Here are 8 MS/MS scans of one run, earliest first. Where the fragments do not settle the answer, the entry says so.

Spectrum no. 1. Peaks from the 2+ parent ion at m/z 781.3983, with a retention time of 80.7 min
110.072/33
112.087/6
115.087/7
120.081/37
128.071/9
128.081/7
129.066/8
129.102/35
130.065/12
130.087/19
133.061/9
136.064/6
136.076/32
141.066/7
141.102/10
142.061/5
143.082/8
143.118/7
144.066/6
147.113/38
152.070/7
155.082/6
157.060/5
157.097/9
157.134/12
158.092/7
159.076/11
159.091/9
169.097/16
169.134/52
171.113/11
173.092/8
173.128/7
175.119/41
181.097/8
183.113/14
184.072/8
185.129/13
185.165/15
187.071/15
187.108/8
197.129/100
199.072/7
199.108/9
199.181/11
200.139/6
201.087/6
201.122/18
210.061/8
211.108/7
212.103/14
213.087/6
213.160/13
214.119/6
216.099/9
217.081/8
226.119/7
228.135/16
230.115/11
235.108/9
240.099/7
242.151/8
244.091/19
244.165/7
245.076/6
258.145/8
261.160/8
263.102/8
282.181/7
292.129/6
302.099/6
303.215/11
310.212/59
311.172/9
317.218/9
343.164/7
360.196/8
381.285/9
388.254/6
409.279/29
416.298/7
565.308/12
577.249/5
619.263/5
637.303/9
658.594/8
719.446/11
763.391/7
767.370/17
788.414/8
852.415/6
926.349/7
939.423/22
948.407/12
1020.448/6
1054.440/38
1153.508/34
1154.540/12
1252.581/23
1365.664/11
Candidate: PVIVVN(deam)GDSDFDRK (near certain, 99%)
Calculated monoisotopic mass: 1560.7784 Da
Intensity explained: 41%
From protein: Thioredoxin domain-containing protein (CELE_Y55F3AR.2, Q9N357)
Ions assigned: b2 = 197.129; b3 = 310.212; a2 = 169.134; y9 = 1054.440; y1 = 147.113; Imm-F = 120.081; y1-H2O = 129.102; y10 = 1153.508; b4 = 409.279; y11 = 1252.581; y8 = 939.423; y1-NH3 = 130.087; y6 = 767.370; y4 = 565.308; y12 = 1365.664; y2 = 303.215; a4 = 381.285; Imm-R-NH3 = 112.087; y10^2 = 577.249

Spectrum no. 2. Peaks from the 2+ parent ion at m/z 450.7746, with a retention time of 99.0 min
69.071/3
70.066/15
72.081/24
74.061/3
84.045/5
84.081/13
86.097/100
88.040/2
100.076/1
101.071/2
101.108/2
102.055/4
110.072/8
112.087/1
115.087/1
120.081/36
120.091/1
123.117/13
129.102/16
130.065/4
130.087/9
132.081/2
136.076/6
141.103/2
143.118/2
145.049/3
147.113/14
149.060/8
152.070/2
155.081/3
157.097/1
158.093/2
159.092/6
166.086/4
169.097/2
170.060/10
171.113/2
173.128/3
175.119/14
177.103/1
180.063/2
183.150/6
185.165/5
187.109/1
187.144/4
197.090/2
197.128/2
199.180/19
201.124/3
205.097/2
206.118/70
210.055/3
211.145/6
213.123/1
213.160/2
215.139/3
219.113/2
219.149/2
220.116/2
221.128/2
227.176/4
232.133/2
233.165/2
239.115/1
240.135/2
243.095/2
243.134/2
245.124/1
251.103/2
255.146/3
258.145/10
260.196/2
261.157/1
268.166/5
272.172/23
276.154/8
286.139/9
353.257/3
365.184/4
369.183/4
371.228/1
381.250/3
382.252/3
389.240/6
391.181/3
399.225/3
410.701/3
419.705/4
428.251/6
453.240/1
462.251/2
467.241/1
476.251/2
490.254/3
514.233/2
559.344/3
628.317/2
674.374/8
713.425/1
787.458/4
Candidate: ILN(deam)GILEK (very likely, 95%)
Calculated monoisotopic mass: 899.5328 Da
Intensity explained: 37%
Ions assigned: Imm-L/I = 86.097; a2 = 199.180; y1-H2O = 129.102; y1 = 147.113; Imm-K-NH3 = 84.081; y2-H2O = 258.145; y1-NH3 = 130.087; int LN(deam)G = 286.139; y2 = 276.154; y6 = 674.374; y3 = 389.240; Imm-E-H2O = 84.045; y7 = 787.458; Imm-E = 102.055; b2 = 227.176; b4 = 399.225; y5 = 559.344; Imm-K = 101.108; y3-H2O = 371.228

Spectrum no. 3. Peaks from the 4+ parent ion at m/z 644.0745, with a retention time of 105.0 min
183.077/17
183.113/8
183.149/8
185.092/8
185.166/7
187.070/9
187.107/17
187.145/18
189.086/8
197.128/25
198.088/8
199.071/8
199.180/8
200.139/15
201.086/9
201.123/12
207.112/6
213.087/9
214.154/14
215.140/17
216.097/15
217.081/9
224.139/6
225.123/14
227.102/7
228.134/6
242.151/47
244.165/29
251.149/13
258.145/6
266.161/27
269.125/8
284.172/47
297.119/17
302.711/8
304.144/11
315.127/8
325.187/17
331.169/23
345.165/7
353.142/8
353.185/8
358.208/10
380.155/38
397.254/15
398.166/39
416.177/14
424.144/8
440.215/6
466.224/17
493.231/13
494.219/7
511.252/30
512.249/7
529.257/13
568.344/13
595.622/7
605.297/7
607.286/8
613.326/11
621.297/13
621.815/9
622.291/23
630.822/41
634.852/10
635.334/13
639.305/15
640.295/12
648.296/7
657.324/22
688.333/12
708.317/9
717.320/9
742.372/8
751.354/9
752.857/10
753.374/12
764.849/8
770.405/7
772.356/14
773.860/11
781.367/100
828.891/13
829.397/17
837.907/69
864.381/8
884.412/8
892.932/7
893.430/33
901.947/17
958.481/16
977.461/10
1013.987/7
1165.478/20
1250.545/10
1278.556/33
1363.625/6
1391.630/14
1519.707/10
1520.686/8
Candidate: EANTLQIQLGEDQRAYESELHK at M+1 (near certain, 99%)
Calculated monoisotopic mass: 2571.2565 Da
Intensity explained: 58%
From protein: Intermediate filament protein ifb-2 (ifb-2, Q19286)
Ions assigned: y13^2 = 781.367; y14^2 = 837.907; int LQ = 242.151; y2 = 284.172; y10^2 = 630.822; b4-H2O = 398.166; y15-NH3^2 = 893.430; b5-H2O = 511.252; y2-H2O = 266.161; int TL-H2O = 197.128; b6 = 657.324; int TL-CO = 187.145; y15^2 = 901.947; int TL = 215.140; b2-H2O = 183.077; b3-H2O = 297.119; y14-NH3^2 = 829.397; y16^2 = 958.481; b6-H2O = 639.305; y3 = 397.254; int NT = 216.097; y13-H2O^2 = 772.356; int LQ-CO = 214.154; b4 = 416.177; b5 = 529.257; y14-H2O^2 = 828.891; int LH = 251.149; b6-NH3 = 640.295; y19^3 = 753.374; y11^2 = 688.333; y5 = 613.326; y12^2 = 752.857; y10-H2O^2 = 621.815; b2 = 201.086; int GE = 187.070; int ES = 217.081; int NT-H2O = 198.088; int ES-CO = 189.086; int ES-H2O = 199.071; y6 = 742.372; b3 = 315.127; y15-H2O^2 = 892.932; y17-NH3^2 = 1013.987; b7 = 770.405

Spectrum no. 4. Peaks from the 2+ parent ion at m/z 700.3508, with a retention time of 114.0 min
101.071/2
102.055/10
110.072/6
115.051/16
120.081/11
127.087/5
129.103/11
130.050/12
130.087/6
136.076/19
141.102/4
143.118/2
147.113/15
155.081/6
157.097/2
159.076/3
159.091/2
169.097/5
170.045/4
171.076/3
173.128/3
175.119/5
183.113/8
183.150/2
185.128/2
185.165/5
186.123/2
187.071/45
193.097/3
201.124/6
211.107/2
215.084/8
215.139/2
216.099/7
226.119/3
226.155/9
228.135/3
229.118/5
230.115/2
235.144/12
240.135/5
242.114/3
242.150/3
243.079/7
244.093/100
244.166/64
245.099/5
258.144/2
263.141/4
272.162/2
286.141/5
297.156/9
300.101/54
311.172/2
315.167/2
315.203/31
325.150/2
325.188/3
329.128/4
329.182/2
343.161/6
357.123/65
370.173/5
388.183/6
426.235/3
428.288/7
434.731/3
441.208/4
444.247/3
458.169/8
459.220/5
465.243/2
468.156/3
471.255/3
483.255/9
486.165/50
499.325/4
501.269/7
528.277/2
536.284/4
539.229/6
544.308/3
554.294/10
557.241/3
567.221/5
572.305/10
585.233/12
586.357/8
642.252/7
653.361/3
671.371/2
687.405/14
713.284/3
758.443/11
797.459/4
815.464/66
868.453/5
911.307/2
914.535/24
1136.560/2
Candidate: C(pyrocam)VGGEVGATSALAPK (likely, 75%)
Ions assigned: int GGE = 244.093; y9 = 815.464; b4 = 357.123; y2 = 244.166; b3 = 300.101; b5 = 486.165; int GE = 187.071; y3 = 315.203; y10 = 914.535; int GG = 115.051; y1 = 147.113; y7 = 687.405; b6 = 585.233; y1-H2O = 129.103; y8 = 758.443; Imm-E = 102.055; y2-H2O = 226.155; a5 = 458.169; a2 = 215.084; y6 = 586.357; b2 = 243.079; b7 = 642.252; y4 = 428.288; y1-NH3 = 130.087; int EV-CO = 201.124; int VGGE = 343.161; int AP = 169.097; int GEV = 286.141; int EV = 229.118; b6-H2O = 567.221; y5 = 499.325; a4 = 329.128; int AP-CO = 141.102; y9-H2O = 797.459; b8 = 713.284; int VGA = 228.135; b5-H2O = 468.156; a6 = 557.241; int SA = 159.076; int AL = 185.128; int EV-H2O = 211.107; int SAL = 272.162; int GAT = 230.115; int VGAT = 329.182; int VG = 157.097

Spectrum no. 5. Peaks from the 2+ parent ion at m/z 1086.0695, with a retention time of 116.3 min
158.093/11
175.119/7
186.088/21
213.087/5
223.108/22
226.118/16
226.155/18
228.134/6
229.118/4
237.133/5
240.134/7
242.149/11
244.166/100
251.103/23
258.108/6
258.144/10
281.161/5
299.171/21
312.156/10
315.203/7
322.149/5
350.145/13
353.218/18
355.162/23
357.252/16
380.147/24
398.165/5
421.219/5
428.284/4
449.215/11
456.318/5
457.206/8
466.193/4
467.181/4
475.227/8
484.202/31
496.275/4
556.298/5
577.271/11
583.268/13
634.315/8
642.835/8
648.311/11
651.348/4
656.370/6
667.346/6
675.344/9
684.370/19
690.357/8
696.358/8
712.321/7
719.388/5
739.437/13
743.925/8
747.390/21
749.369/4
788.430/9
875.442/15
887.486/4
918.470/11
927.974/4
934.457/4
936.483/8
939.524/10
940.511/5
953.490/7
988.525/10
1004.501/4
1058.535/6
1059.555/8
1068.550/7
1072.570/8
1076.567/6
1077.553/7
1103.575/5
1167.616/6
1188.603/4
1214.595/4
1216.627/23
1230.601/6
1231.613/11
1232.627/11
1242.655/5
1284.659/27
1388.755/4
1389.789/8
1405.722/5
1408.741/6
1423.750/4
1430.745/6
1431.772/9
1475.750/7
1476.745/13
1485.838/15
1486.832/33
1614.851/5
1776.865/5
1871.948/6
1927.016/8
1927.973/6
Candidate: no reliable match

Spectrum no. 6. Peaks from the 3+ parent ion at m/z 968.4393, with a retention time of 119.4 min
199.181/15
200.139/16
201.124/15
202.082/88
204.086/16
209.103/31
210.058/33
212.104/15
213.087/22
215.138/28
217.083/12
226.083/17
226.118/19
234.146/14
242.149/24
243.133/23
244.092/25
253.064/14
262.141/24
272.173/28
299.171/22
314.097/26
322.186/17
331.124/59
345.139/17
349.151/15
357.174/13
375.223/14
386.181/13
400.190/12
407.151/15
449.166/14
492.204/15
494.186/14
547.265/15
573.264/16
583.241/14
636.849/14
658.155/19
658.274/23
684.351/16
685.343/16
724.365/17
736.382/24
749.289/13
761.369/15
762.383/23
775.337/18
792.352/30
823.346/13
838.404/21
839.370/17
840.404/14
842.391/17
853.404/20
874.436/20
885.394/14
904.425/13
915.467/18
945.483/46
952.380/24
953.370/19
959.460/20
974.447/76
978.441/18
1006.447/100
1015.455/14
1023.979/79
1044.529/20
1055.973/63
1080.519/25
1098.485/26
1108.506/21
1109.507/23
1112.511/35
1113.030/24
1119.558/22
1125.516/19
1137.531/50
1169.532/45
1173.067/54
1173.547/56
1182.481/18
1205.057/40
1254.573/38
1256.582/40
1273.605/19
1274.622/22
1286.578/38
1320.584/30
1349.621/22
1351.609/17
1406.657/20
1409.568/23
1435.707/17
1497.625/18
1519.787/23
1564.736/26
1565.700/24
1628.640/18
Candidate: NREFM(ox)EETENMSIDNVAIEEQIDK at M+3 (likely, 75%); NREFM(ox)EETEN(deam)MSIDNVAIEEQIDK at M+2 (long shot, 5%); NREFM(ox)EETENMSIDN(deam)VAIEEQIDK at M+2 (long shot, 5%)
From protein: Nucleoporin p58/p45 (npp-4, Q9XWK3)
Ions assigned for the leading candidate: y8 = 945.483; y11-NH3 = 1256.582; b7 = 952.380; y2 = 262.141; b11-H2O = 1409.568; y7 = 874.436; y11 = 1273.605; b9 = 1182.481; y12-NH3^2 = 685.343; b4 = 547.265; y6 = 761.369; y3 = 375.223; b12-NH3^2 = 749.289; b6 = 823.346; b3 = 400.190

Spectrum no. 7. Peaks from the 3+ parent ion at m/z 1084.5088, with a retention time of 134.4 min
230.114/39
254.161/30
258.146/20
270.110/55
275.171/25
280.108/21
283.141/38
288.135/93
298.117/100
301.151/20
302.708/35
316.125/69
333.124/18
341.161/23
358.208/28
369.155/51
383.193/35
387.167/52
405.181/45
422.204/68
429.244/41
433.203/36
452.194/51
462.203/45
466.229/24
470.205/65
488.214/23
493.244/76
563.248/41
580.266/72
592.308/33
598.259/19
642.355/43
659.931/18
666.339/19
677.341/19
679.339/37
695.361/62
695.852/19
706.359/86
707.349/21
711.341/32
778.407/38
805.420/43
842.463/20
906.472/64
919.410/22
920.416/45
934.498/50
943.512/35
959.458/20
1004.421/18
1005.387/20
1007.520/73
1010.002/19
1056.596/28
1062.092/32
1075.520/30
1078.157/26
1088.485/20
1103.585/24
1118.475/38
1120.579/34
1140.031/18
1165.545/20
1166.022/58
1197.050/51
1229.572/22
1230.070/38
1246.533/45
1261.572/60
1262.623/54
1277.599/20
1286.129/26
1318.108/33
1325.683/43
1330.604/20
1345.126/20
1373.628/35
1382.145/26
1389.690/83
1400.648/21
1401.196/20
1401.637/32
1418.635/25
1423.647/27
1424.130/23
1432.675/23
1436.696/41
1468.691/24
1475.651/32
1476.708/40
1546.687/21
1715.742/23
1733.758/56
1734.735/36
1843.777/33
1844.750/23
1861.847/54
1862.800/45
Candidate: EWATQLENEMTREDQPGDLTTVNVAM(ox)QK at M+1 (near certain, 99%)
Calculated monoisotopic mass: 3249.4918 Da
Intensity explained: 57%
From protein: Spectrin beta chain (unc-70, E0AHA7)
Ions assigned: b2-H2O = 298.117; a2 = 288.135; y6 = 706.359; y13 = 1389.690; y4 = 493.244; y9 = 1007.520; b2 = 316.125; y3 = 422.204; b4-H2O = 470.205; y8 = 906.472; y13^2 = 695.361; y22^2 = 1261.572; b14 = 1733.758; int PGD = 270.110; b3 = 387.167; b3-H2O = 369.155; y21^2 = 1197.050; y3-NH3 = 405.181; y6-CH4SO = 642.355; y7 = 805.420; y4-CH4SO = 429.244; int TQ = 230.114; y22-CH4SO^2 isotope = 1230.070; int QPG = 283.141; y9-CH4SO = 943.512; y24-NH3^2 = 1373.628; int PGDL = 383.193; b15-H2O = 1843.777; y5 = 592.308; y23^2 = 1318.108; b6-H2O = 711.341; y19^2 = 1075.520; y3-CH4SO = 358.208; y10-CH4SO = 1056.596; y25-H2O^2 = 1423.647; p-H2O^3 = 1078.157; y24^2 = 1382.145; y2 = 275.171; y10-NH3 = 1103.585; b14-H2O = 1715.742; y25^2 = 1432.675; b15-NH3 = 1844.750; b4 = 488.214; y22-CH4SO^2 = 1229.572; y17^2 = 959.458; int ATQ = 301.151; y2-NH3 = 258.146; b5-H2O = 598.259; y18^2 = 1010.002; y20^2 = 1140.031

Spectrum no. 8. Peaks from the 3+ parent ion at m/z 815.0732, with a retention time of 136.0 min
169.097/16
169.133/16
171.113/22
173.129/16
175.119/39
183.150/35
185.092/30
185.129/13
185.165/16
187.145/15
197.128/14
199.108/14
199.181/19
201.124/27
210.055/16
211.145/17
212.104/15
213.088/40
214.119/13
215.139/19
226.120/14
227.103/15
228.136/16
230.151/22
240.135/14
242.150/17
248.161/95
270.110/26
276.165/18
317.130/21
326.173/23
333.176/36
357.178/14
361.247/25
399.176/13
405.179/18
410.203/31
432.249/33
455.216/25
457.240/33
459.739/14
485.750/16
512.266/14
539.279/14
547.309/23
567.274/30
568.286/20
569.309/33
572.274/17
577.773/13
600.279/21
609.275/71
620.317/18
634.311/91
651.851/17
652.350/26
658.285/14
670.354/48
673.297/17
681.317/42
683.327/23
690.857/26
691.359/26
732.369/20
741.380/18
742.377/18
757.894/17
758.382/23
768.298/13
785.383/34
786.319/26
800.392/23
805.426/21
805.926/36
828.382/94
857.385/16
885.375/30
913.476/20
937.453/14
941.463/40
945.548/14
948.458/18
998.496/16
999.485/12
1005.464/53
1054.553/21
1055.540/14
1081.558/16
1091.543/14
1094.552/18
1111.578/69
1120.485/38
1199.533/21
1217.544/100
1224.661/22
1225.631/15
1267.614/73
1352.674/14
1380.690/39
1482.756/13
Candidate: MANIHNFILGLPDGYDTHVGEK at M+2 (near certain, 99%)
Calculated monoisotopic mass: 2440.1845 Da
Intensity explained: 39%
From protein: ABC-type xenobiotic transporter (pgp-2, A0A0K3AQN5)
Ions assigned: y11 = 1217.544; b7 = 828.382; y11^2 = 609.275; b10 = 1111.578; y9 = 1005.464; y6 = 670.354; b6 = 681.317; b8 = 941.463; y10 = 1120.485; y3 = 333.176; y7 = 785.383; y4 = 432.249; y5 = 569.309; b5 = 567.274; int PDG = 270.110; y6-H2O = 652.350; int LPD = 326.173; a7 = 800.392; b11 = 1224.661; b9 = 1054.553; y11-H2O = 1199.533; y11-H2O^2 = 600.279; b3 = 317.130; a8 = 913.476; b10-NH3 = 1094.552; y8 = 948.458; int IHNF = 512.266; a5 = 539.279; int HNF = 399.176

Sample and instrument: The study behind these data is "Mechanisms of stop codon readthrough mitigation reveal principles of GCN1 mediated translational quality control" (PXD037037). The study covers Caenorhabditis elegans and Homo sapiens. The proteins were cleaved with trypsin. The instrument was Q Exactive HF, and the fragmentation method was HCD.